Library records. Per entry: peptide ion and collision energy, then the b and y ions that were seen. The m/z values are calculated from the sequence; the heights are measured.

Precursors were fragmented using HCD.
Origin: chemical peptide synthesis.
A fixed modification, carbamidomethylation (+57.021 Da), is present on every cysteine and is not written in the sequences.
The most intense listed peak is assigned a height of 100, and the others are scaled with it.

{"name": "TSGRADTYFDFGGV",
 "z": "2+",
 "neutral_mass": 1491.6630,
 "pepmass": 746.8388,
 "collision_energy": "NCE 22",
 "peaks": {"118.086": [24.0, "y1"],"175.108": [35.0, "y2"],"189.087": [5.0, "b2"],"232.129": [76.0, "y3"],"379.198": [78.0, "y4"],"402.210": [5.0, "b4"],"426.696": [2.0, "b8^2"],"473.247": [5.0, "b5"],"494.225": [47.0, "y5"],"500.230": [4.0, "b9^2"],"557.744": [86.0, "b10^2"],"588.274": [19.0, "b6"],"631.278": [65.0, "b11^2"],"641.293": [42.0, "y6"],"652.799": [6.0, "y12^2"],"659.789": [90.0, "b12^2"],"688.299": [96.0, "b13^2"],"689.321": [27.0, "b7"],"696.315": [2.0, "y13^2"],"804.356": [12.0, "y7"],"852.385": [58.0, "b8"],"905.404": [6.0, "y8"],"999.453": [67.0, "b9"],"1020.431": [1.0, "y9"],"1114.480": [100.0, "b10"],"1261.548": [57.0, "b11"],"1304.591": [3.0, "y12"],"1318.570": [17.0, "b12"],"1375.591": [10.0, "b13"]}}

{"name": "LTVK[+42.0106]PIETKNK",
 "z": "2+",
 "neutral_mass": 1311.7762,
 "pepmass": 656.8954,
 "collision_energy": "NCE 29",
 "peaks": {"147.113": [3.0, "y1"],"215.139": [17.0, "b2"],"261.156": [6.0, "y2"],"415.243": [2.0, "y7^2"],"484.313": [10.0, "b4"],"490.298": [8.0, "y4"],"500.295": [18.0, "y8^2"],"549.830": [10.0, "y9^2"],"600.353": [10.0, "y10^2"],"619.341": [3.0, "y5"],"829.478": [100.0, "y7"],"999.583": [17.0, "y8"],"1098.652": [11.0, "y9"]}}

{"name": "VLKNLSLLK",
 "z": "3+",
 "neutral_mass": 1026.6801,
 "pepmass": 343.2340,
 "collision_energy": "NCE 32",
 "peaks": {"147.113": [100.0, "y1"],"187.144": [1.0, "y3^2"],"213.160": [9.0, "b2"],"260.197": [80.0, "y2"],"341.255": [3.0, "b3"],"373.281": [31.0, "y3"],"408.271": [21.0, "y7^2"],"455.298": [20.0, "b4"],"460.313": [54.0, "y4"],"464.813": [3.0, "y8^2"],"568.382": [3.0, "b5"],"573.397": [20.0, "y5"],"655.414": [1.0, "b6"],"687.440": [67.0, "y6"],"815.535": [15.0, "y7"]}}

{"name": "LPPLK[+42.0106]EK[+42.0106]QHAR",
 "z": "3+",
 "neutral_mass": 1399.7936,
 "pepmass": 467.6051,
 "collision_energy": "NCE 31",
 "peaks": {"175.119": [7.0, "y1"],"192.111": [1.0, "y3^2"],"211.144": [14.0, "b2"],"246.156": [9.0, "y2"],"308.197": [1.0, "b3"],"341.193": [2.0, "y5^2"],"383.215": [12.0, "y3"],"405.714": [1.0, "y6^2"],"490.767": [23.0, "y7^2"],"511.274": [9.0, "y4"],"547.309": [19.0, "y8^2"],"595.836": [100.0, "y9^2"],"644.362": [20.0, "y10^2"],"681.379": [11.0, "y5"],"810.422": [20.0, "y6"],"980.527": [22.0, "y7"],"1093.611": [5.0, "y8"]}}

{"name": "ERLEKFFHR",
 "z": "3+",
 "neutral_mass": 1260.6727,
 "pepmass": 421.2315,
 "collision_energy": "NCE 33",
 "peaks": {"156.593": [6.0, "y2^2"],"175.119": [46.0, "y1"],"230.127": [9.0, "y3^2"],"286.151": [17.0, "b2"],"303.661": [10.0, "y4^2"],"312.178": [47.0, "y2"],"367.708": [3.0, "y5^2"],"399.235": [10.0, "b3"],"402.224": [13.0, "b6^2"],"459.246": [100.0, "y3"],"475.758": [2.0, "b7^2"],"488.772": [1.0, "y7^2"],"528.278": [38.0, "b4"],"544.288": [6.0, "b8^2"],"606.315": [55.0, "y4"],"656.373": [44.0, "b5"],"734.410": [4.0, "y5"],"803.441": [3.0, "b6"]}}

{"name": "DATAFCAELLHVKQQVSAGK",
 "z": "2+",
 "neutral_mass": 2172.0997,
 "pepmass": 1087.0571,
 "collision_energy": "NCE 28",
 "peaks": {"204.134": [9.5, "y2"],"275.171": [33.3, "y3"],"288.119": [14.3, "b3"],"359.156": [33.3, "b4"],"362.203": [95.2, "y4"],"461.272": [38.1, "y5"],"506.225": [19.0, "b5"],"589.330": [19.0, "y6"],"666.255": [9.5, "b6"],"717.389": [33.3, "y7"],"834.448": [14.3, "y15^2"],"845.484": [100.0, "y8"],"866.335": [33.3, "b8"],"906.459": [14.3, "b16^2"],"907.983": [42.8, "y16^2"],"943.501": [38.1, "y17^2"],"944.552": [66.7, "y9"],"979.419": [38.1, "b9"],"985.494": [19.0, "b18^2"],"994.025": [33.3, "y18^2"],"1014.004": [14.3, "b19^2"],"1029.544": [33.3, "y19^2"],"1081.611": [81.0, "y10"],"1194.695": [47.6, "y11"],"1229.562": [38.1, "b11"],"1307.779": [14.3, "y12"],"1328.630": [14.3, "b12"],"1507.859": [19.0, "y14"]}}

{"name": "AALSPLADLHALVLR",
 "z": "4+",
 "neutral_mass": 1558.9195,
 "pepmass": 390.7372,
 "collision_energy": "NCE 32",
 "peaks": {"143.081": [34.0, "b2"],"175.119": [29.0, "y1"],"256.166": [11.0, "b3"],"288.203": [8.0, "y2"],"354.729": [78.0, "y6^2"],"387.271": [17.0, "y3"],"411.271": [24.0, "y7^2"],"440.250": [8.0, "b5"],"468.785": [17.0, "y8^2"],"500.355": [42.0, "y4"],"504.303": [41.0, "y9^2"],"553.334": [4.0, "b6"],"560.846": [15.0, "y10^2"],"571.393": [100.0, "y5"],"708.452": [41.0, "y6"],"821.536": [8.0, "y7"],"936.562": [9.0, "y8"],"1007.600": [7.0, "y9"]}}

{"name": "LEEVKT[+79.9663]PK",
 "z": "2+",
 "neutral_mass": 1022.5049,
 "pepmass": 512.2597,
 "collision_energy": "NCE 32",
 "peaks": {"147.113": [10.0, "y1"],"243.134": [99.0, "b2"],"244.166": [100.0, "y2"],"326.675": [3.0, "y5^2"],"372.177": [41.0, "b3"],"391.196": [11.0, "y6^2"],"425.180": [18.0, "y3"],"455.718": [28.0, "y7^2"],"471.245": [15.0, "b4"],"553.275": [34.0, "y4"],"599.340": [4.0, "b5"],"652.343": [48.0, "y5"],"780.354": [6.0, "b6"],"781.386": [100.0, "y6"],"910.428": [30.0, "y7"]}}

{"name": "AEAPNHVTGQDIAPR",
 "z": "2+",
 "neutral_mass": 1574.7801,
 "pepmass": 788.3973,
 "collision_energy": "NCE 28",
 "peaks": {"175.119": [2.0, "y1"],"201.087": [10.0, "b2"],"272.124": [5.0, "b3"],"272.172": [15.0, "y2"],"343.209": [13.0, "y3"],"456.293": [40.0, "y4"],"483.220": [2.0, "b5"],"547.291": [18.0, "y10^2"],"571.320": [5.0, "y5"],"604.313": [6.0, "y11^2"],"620.279": [17.0, "b6"],"652.839": [97.0, "y12^2"],"688.357": [100.0, "y13^2"],"699.378": [4.0, "y6"],"719.347": [25.0, "b7"],"752.879": [4.0, "y14^2"],"756.400": [19.0, "y7"],"820.395": [6.0, "b8"],"857.448": [64.0, "y8"],"956.516": [30.0, "y9"],"1093.575": [11.0, "y10"],"1120.502": [17.0, "b11"],"1207.618": [5.0, "y11"],"1233.586": [5.0, "b12"],"1304.623": [15.0, "b13"]}}

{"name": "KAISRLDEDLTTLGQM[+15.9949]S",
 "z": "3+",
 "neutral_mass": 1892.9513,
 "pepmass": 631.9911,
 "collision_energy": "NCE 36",
 "peaks": {"106.050": [24.4, "y1"],"200.139": [11.1, "b2"],"253.085": [100.0, "y2"],"313.223": [6.7, "b3"],"381.144": [6.7, "y3"],"392.737": [6.7, "b7^2"],"438.165": [8.9, "y4"],"457.259": [4.4, "b8^2"],"514.772": [55.6, "b9^2"],"571.314": [46.7, "b10^2"],"621.838": [35.6, "b11^2"],"672.362": [73.4, "b12^2"],"728.904": [24.4, "b13^2"],"757.415": [17.8, "b14^2"],"784.468": [11.1, "b7"],"821.444": [8.9, "b15^2"],"913.510": [6.7, "b8"],"1028.537": [17.8, "b9"],"1141.621": [8.9, "b10"],"1242.669": [4.4, "b11"]}}

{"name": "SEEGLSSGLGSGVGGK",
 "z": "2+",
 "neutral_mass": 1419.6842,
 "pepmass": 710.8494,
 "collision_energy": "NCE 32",
 "peaks": {"147.113": [3.0, "y1"],"204.134": [6.0, "y2"],"217.082": [53.0, "b2"],"261.156": [30.0, "y3"],"346.124": [10.0, "b3"],"360.224": [7.0, "y4"],"403.146": [20.0, "b4"],"417.246": [16.0, "y5"],"504.278": [12.0, "y6"],"516.230": [7.0, "b5"],"561.299": [44.0, "y7"],"602.812": [2.0, "y14^2"],"603.262": [2.0, "b6"],"674.383": [12.0, "y8"],"731.405": [39.0, "y9"],"818.437": [49.0, "y10"],"905.469": [100.0, "y11"],"1018.553": [14.0, "y12"],"1075.574": [32.0, "y13"],"1204.617": [16.0, "y14"]}}

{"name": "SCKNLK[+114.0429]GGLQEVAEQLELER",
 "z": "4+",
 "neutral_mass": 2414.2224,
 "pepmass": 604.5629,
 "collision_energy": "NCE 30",
 "peaks": {"175.119": [15.0, "y1"],"248.070": [13.0, "b2"],"304.162": [15.0, "y2"],"330.190": [7.0, "y5^2"],"376.165": [2.0, "b3"],"394.219": [2.0, "y6^2"],"400.877": [5.0, "b10^3"],"417.246": [43.0, "y3"],"423.219": [4.0, "b6^2"],"443.891": [8.0, "b11^3"],"476.914": [2.0, "b12^3"],"480.240": [2.0, "b8^2"],"490.208": [6.0, "b4"],"500.593": [3.0, "b13^3"],"536.782": [8.0, "b9^2"],"543.607": [2.0, "b14^3"],"546.288": [100.0, "y4"],"600.811": [21.0, "b10^2"],"603.292": [19.0, "b5"],"608.314": [2.0, "y10^2"],"659.372": [82.0, "y5"],"665.333": [79.0, "b11^2"],"714.867": [37.0, "b12^2"],"750.385": [35.0, "b13^2"],"787.431": [37.0, "y6"],"814.907": [26.0, "b14^2"],"845.430": [16.0, "b6"],"878.936": [22.0, "b15^2"],"902.451": [3.0, "b7"],"916.473": [28.0, "y7"],"935.478": [3.0, "b16^2"],"987.511": [31.0, "y8"],"1072.557": [4.0, "b9"],"1086.579": [2.0, "y9"],"1200.615": [3.0, "b10"]}}

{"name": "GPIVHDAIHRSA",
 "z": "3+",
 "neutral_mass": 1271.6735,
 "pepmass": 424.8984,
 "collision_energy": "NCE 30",
 "peaks": {"155.081": [38.0, "b2"],"235.627": [8.0, "y4^2"],"252.650": [1.0, "b5^2"],"268.166": [10.0, "b3"],"292.169": [4.0, "y5^2"],"327.688": [3.0, "y6^2"],"333.188": [7.0, "y3"],"367.234": [1.0, "b4"],"385.201": [6.0, "y7^2"],"453.731": [100.0, "y8^2"],"470.247": [31.0, "y4"],"503.265": [49.0, "y9^2"],"559.807": [34.0, "y10^2"],"583.331": [12.0, "y5"],"608.333": [2.0, "y11^2"],"654.368": [21.0, "y6"],"690.357": [5.0, "b7"],"769.395": [41.0, "y7"],"906.454": [10.0, "y8"]}}

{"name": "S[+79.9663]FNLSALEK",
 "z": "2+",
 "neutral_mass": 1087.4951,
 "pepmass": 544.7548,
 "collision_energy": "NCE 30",
 "peaks": {"147.113": [17.0, "y1"],"276.155": [14.0, "y2"],"315.074": [6.0, "b2"],"389.239": [11.0, "y3"],"429.117": [6.0, "b3"],"460.277": [17.0, "y4"],"542.201": [2.0, "b4"],"547.309": [71.0, "y5"],"660.393": [100.0, "y6"],"774.436": [69.0, "y7"],"921.504": [8.0, "y8"]}}